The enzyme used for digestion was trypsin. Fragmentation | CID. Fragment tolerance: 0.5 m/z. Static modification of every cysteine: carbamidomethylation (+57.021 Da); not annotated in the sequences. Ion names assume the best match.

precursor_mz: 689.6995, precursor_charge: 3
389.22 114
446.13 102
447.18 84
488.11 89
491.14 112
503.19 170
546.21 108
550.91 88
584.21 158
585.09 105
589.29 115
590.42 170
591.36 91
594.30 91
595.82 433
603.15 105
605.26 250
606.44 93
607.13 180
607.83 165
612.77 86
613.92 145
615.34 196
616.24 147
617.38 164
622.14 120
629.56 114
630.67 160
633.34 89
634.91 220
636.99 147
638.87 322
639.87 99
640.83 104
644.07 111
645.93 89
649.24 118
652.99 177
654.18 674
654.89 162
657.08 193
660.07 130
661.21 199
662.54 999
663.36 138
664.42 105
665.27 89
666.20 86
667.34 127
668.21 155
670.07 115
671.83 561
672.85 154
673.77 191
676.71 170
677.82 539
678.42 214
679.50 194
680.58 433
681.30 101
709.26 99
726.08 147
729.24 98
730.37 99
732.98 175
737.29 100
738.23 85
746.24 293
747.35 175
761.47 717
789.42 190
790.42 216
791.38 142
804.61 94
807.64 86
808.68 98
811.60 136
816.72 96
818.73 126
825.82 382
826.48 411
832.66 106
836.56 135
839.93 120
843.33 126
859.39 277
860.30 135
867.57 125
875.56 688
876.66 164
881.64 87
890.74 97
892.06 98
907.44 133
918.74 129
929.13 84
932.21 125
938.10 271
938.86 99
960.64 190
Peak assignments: y3 389.22, y4 446.13, y5 503.19, y6 617.38, y7 746.24, y8 859.39, y18²⁺ 932.21, y19²⁺ 960.64, b5 491.14, b6 590.42, b7 737.29, b8 836.56, b9 907.44, b14²⁺ 726.08, b16²⁺ 811.60, b12-H2O²⁺ 595.82, y7 isotope 747.35, y8 isotope 860.30
Likeliest peptide: FGQSAVFVASTLLENGGTLR, 90%
Chemical formula: C92H147N25O29 | Precursor mass error: -1.4 ppm | Share of listed intensity explained: 17%